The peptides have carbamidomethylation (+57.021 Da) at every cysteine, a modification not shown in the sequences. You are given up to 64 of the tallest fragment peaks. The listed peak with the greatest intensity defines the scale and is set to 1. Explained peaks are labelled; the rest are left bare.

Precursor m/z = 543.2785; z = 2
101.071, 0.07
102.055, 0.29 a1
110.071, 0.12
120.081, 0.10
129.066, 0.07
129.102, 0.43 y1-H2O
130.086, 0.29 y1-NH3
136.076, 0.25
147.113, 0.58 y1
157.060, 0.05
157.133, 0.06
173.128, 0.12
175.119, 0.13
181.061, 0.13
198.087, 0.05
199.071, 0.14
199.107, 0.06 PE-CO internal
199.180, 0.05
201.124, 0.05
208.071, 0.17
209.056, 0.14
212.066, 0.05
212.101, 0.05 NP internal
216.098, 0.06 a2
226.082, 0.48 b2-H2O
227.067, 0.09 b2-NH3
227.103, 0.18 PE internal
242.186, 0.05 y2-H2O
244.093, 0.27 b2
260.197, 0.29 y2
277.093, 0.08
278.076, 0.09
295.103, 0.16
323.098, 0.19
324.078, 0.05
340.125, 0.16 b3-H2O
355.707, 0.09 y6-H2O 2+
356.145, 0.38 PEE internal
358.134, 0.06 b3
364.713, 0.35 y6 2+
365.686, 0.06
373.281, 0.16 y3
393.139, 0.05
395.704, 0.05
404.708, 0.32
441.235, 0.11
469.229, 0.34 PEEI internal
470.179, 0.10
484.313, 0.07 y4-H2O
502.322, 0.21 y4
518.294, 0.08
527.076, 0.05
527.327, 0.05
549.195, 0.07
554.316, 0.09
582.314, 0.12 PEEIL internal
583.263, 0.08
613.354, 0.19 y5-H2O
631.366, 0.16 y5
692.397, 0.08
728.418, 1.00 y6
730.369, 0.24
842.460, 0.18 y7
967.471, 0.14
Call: ENNPEEILK, near certain, 99%
Modifications: none
Chemical formula: C46H76N12O18
Monoisotopic mass: 1084.5401 Da
Error: +2.2 ppm
Matched intensity: 63%
Bonds covered: 7 of 8
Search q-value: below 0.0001
Protein's organism: Homo sapiens
Measured neutral mass: 1084.542 Da
Order not shown by the fragments: E1-N2

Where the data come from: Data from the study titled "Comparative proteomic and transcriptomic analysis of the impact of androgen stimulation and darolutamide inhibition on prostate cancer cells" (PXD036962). Source species: Homo sapiens. Experimental condition: strain: VCaP; material: prostate cancer cell line. The peptides come from proteins digested with trypsin. MS/MS on Q Exactive Plus, fragmentation by HCD.